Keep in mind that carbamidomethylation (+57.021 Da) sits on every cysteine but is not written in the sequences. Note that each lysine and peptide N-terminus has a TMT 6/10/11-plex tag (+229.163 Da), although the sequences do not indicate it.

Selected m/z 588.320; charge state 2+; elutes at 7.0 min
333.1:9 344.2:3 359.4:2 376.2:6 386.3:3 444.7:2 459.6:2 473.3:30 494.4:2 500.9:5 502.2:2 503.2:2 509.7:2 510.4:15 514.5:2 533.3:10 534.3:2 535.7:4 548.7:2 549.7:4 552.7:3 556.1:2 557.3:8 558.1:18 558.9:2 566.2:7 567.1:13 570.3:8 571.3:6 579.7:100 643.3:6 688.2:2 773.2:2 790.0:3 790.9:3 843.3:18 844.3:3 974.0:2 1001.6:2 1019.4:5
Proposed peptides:
1. RQEAEGTR: fairly confident, 95%
PTMs: only the fixed ones; Molecular formula: C44[13C]4H83N16[15N]O17; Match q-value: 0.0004; Species: Mus musculus; Precursor neutral mass: 1174.625 Da; Order taken from the database: Q2-E3, A4-E5, G6-T7
Explained peaks:
mz,ion
333.1,y3
386.3,b1
533.3,y5
534.3,y5 isotope
643.3,b3
843.3,b5
844.3,b5 isotope
1001.6,b7

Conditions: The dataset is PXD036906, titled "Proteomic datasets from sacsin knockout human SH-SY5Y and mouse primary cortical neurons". Sample organism: Mus musculus. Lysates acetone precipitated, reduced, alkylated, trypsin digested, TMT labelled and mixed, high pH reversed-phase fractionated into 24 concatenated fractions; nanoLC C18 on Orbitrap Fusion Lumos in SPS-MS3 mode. Digestion: trypsin. Ion dissociation was performed by CID. MS2 resolution: low (0.5 m/z tolerance).